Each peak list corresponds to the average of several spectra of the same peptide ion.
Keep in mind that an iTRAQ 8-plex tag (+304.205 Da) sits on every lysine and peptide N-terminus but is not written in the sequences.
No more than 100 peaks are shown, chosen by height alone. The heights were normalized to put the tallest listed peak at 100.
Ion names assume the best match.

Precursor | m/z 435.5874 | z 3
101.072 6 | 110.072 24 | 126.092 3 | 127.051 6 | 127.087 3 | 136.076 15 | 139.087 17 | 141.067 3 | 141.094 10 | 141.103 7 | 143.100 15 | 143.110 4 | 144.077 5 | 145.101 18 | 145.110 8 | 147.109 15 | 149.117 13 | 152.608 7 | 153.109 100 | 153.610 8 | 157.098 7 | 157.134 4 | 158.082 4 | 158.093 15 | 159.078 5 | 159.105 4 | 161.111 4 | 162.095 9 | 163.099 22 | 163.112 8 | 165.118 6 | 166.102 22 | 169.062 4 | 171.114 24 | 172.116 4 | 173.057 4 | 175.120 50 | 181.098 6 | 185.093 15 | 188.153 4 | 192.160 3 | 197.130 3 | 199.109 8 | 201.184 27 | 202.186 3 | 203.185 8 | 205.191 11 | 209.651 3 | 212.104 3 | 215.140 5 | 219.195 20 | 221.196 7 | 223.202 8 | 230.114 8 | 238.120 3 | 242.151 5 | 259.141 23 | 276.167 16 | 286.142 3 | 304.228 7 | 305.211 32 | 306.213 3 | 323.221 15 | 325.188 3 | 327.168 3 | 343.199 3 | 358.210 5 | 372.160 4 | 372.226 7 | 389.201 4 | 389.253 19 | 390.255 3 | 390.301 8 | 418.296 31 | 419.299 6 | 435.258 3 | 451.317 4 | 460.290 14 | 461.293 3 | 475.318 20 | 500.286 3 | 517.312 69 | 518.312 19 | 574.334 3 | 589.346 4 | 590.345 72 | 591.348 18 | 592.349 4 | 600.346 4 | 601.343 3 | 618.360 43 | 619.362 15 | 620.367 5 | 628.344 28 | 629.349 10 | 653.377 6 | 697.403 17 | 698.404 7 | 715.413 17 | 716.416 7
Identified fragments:
175.12  y1
276.17  y2
389.25  y3
460.29  y4
517.31  y5
618.36  y6
715.41  y7
358.21  y7^2
418.30  b1
475.32  b2
590.35  b3
158.09  y1-NH3
259.14  y2-NH3
372.23  y3-NH3
500.29  y5-NH3
600.35  y6-H2O
697.40  y7-H2O
390.30  a1
212.10  TGA-H2O internal
230.11  TGA internal
242.15  GAL internal
327.17  PTGA internal
343.20  TGAL internal
305.21  cleaved tag
306.21  cleaved tag+i
390.26  y3+i
419.30  b1+i
461.29  y4+i
518.31  y5+i
591.35  b3+i
592.35  b3+2i
619.36  y6+i
620.37  y6+2i
698.40  y7-H2O+i
716.42  y7+i
Matches:
- IGDPTGALTR [99%]
Formula: C49[13C]7H97N16[15N]O18
Calculated monoisotopic mass: 1303.7403 Da
Share of listed intensity explained: 47%
Cleavages seen: 9 of 9
Protein: Alkyl hydroperoxide reductase C (ahpC, P0AE08)
Organism: Escherichia coli

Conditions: Sample: Escherichia coli. Fragmentation type: HCD.